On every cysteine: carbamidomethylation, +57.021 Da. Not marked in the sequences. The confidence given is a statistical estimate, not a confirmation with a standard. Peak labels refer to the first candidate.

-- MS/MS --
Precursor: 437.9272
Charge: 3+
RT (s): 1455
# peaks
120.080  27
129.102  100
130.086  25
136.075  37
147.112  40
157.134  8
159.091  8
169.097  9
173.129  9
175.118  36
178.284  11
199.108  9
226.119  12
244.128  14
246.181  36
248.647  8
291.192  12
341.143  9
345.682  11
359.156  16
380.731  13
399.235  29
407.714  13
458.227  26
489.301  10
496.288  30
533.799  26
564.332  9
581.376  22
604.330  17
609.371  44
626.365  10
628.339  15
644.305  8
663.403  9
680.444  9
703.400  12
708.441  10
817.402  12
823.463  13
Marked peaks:
y1 147.112
y2 246.181
y4 489.301
y5 604.330
y6 703.400
b3 399.235
b4 496.288
b4^2+ 248.647
b5 609.371
b6 708.441
b7 823.463
b9^2+ 533.799
y1-H2O 129.102
y1-NH3 130.086
a5 581.376
a6 680.444
DKD internal 359.156
VDKD internal 458.227
Peptide candidates:
1. IREPLVDKDVK | almost certain
Mods: none
Molecular formula: C58H102N16O18
Backbone bonds with an ion: 7 of 10
Observed mass: 1310.760 Da
Residues whose order the peaks leave open: I1-E3, K8-D9

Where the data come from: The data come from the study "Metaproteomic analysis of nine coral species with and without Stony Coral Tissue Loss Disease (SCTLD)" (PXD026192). Sample conditions: organism: Meandrina meandrites; material: coral nubbin (tissue with skeleton). The peptides come from proteins digested with trypsin. Mass spectrometer used: Orbitrap Fusion Lumos.